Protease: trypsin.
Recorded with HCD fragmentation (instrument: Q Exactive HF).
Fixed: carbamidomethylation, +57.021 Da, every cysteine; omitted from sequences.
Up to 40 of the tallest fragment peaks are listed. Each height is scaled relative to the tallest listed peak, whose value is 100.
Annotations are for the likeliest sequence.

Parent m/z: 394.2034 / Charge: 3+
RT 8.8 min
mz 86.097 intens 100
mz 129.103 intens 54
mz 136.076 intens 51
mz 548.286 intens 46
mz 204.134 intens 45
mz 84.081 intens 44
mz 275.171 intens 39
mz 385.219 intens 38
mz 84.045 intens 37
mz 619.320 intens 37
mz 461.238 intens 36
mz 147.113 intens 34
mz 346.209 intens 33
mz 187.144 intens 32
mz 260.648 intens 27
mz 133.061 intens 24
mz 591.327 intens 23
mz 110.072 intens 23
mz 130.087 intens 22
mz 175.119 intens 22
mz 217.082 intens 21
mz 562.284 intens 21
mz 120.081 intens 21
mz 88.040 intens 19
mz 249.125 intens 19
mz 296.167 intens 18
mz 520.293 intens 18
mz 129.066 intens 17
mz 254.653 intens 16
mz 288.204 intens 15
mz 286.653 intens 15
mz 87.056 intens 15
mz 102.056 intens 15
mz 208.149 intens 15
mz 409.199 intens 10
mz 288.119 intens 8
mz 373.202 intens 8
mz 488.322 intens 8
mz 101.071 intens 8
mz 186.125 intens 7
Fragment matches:
- 84.081: imm. K-NH3
- 86.097: imm. L/I
- 88.040: imm. D
- 101.071: internal AG-CO
- 129.066: internal AG
- 129.103: y1-H2O
- 130.087: y1-NH3
- 136.076: imm. Y
- 147.113: y1
- 186.125: y2-H2O
- 204.134: y2
- 217.082: internal TD
- 275.171: y3
- 288.119: internal ATD
- 346.209: y4
- 385.219: b3
- 409.199: b7-H2O++
- 461.238: y5
- 548.286: b4
- 562.284: y6
- 591.327: a5
- 619.320: b5
Sequence: IRDYATDAAGK (prob. 99%)
Molecular formula: C50H81N15O18
Calculated mass: 1179.5884 Da
Precursor error: -0.0 ppm
Share of listed intensity explained: 67%
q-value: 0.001